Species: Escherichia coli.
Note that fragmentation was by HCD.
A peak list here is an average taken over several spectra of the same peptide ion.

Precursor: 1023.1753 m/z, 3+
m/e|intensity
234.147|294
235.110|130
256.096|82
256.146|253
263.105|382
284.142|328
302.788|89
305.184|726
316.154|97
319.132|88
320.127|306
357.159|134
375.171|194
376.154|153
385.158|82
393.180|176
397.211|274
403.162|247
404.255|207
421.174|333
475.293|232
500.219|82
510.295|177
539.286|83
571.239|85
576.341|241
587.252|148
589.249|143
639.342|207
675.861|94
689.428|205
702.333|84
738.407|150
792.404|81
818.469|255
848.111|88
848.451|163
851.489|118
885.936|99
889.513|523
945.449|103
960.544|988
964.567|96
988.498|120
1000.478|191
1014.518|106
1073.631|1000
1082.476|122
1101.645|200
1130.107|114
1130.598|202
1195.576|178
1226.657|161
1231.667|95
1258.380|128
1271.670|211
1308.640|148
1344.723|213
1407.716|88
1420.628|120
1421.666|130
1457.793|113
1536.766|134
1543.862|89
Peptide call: FDGTPWSTDKDGIIM[Carbamidomethyl]C[Carbamidomethyl]LLAAEITAVTGK
Confidence: 85%
Modified residues: carbamidomethylation on M15 and carbamidomethylation on C16 | Molecular formula: C135H215N33O44S2 | Share of listed intensity explained: 57% | Source protein: Phosphoglucomutase (pgm, P36938) | Residues: 400-427 | Taxon: Escherichia coli | Stretches of unproven order: F1-D2, P5-L17, T26-K28
Ions assigned: 1073.631 y11 | 960.544 y10 | 305.184 y3 | 889.513 y9 | 263.105 b2 | 421.174 b4 | 284.142 PW internal | 320.127 b3 | 818.469 y8 | 256.146 PW-CO internal | 403.162 b4-H2O | 576.341 y6 | 475.293 y5 | 404.255 y4 | 689.428 y7 | 1130.598 y21-NH3^2+ | 375.171 WST internal | 393.180 a4 | 587.252 PWSTD internal | 357.159 WST-H2O internal | 235.110 a2 | 1130.107 y21-H2O^2+ | 500.219 b5-H2O